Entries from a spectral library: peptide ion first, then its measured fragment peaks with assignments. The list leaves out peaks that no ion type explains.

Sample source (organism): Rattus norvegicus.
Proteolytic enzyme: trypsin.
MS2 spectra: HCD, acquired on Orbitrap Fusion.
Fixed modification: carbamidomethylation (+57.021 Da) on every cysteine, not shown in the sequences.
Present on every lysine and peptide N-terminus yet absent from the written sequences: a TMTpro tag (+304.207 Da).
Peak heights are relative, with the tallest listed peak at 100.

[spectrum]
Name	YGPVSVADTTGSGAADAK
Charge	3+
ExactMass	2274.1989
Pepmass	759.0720
136.076[8] [immonium Y] 159.076[7] [int TG] 159.113[12] [int VS-CO] 187.072[9] [int AD] 187.108[12] [int VS] 217.082[10] [int DT] 270.108[11] [int ADT-H2O] 286.140[7] [int VAD]
288.119[9] [int ADT] 305.215[50] [intact tag] 373.172[12] [int SVAD] 440.283[8] [a1] 451.320[100] [y1] 454.264[7] [int PVSVA] 468.278[48] [b1] 522.357[100] [y2]
525.300[65] [b2] 637.384[70] [y3] 693.425[16] [a4] 708.421[53] [y4] 721.420[79] [b4] 779.458[21] [y5] 790.440[61] [b5-H2O] 808.452[65] [b5]
836.480[26] [y6] 889.510[20] [b6-H2O] 907.521[42] [b6] 923.511[11] [y7] 978.557[23] [b7] 980.532[18] [y8] 1093.584[24] [b8]
Confidence: almost certain

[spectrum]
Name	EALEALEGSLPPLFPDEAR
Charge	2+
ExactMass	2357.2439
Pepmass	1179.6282
175.119[68] [y1] 246.156[30] [y2] 305.215[75] [intact tag] 375.199[100] [y3] 406.261[51] [a1] 434.258[86] [b1] 505.294[68] [b2] 587.279[50] [y5]
618.378[62] [b3] 747.420[66] [b4] 818.459[40] [b5] 931.540[52] [b6] 1024.519[36] [y9-NH3] 1041.534[48] [y9]
Confidence: almost certain

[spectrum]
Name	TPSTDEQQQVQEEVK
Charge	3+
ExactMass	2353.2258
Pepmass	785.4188
217.082[8] [int TD] 228.134[7] [int QV] 240.098[35] [int EQ-H2O] 245.077[11] [int DE] 257.124[17] [int QQ] 258.109[12] [int EQ] 305.215[58] [intact tag] 378.267[8] [a1]
401.167[10] [int PSTD] 406.262[95] [b1] 451.320[100] [y1] 459.765[6] [y5-H2O++] 550.389[42] [y2] 590.347[23] [b3] 658.268[6] [int PSTDEQ] 661.421[7] [y3-H2O]
673.384[7] [b4-H2O] 679.431[23] [y3] 691.395[19] [b4] 806.422[38] [b5] 808.474[24] [y4] 919.508[9] [y5-NH3] 935.465[32] [b6] 936.533[18] [y5]
1035.600[6] [y6] 1063.522[22] [b7] 1191.581[8] [b8] 1319.643[6] [b9]
Confidence: almost certain

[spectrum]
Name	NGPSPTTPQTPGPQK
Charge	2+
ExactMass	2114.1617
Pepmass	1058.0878
226.119[5] [int PQ] 282.145[2] [int PSP] 305.215[11] [intact tag] 309.156[2] [int TPQ-H2O] 327.167[4] [int TPQ] 380.193[4] [int PGPQ] 391.263[4] [a1] 419.258[28] [b1]
448.285[2] [a2] 451.320[27] [y1] 476.279[17] [b2] 573.332[3] [b3] 579.379[3] [y2] 632.369[10] [a4] 642.353[3] [b4-H2O] 643.338[4] [b4-NH3]
660.364[34] [b4] 676.432[27] [y3] 733.453[17] [y4] 813.480[3] [y5-NH3] 830.506[100] [y5] 840.455[4] [b6-H2O] 841.438[2] [b6-NH3] 858.464[15] [b6]
913.544[2] [y6-H2O] 931.515[4] [a7] 931.554[13] [y6] 941.502[9] [b7-H2O] 942.491[4] [b7-NH3] 959.512[24] [b7] 1042.585[2] [y7-NH3] 1049.577[3] [precursor-NH3++]
1138.654[2] [y8-H2O] 1156.664[26] [y8] 1167.597[2] [b9-NH3] 1184.623[8] [b9] 1267.658[2] [b10-H2O] 1268.649[2] [b10-NH3] 1285.671[8] [b10] 1455.811[4] [y11]
Confidence: almost certain

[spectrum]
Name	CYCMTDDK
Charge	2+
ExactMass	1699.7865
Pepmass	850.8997
136.076[12] [immonium Y] 305.215[57] [intact tag] 437.250[16] [a1] 451.320[100] [y1] 465.245[80] [b1] 566.347[54] [y2] 600.313[20] [a2] 628.308[27] [b2]
681.373[28] [y3] 760.344[37] [a3] 782.421[26] [y4] 788.339[36] [b3] 891.385[10] [a4] 913.460[17] [y5] 919.380[29] [b4] 992.427[7] [a5]
1020.426[11] [b5] 1073.491[20] [y6] 1135.454[33] [b6] 1236.556[15] [y7] 1250.480[38] [b7]
Confidence: almost certain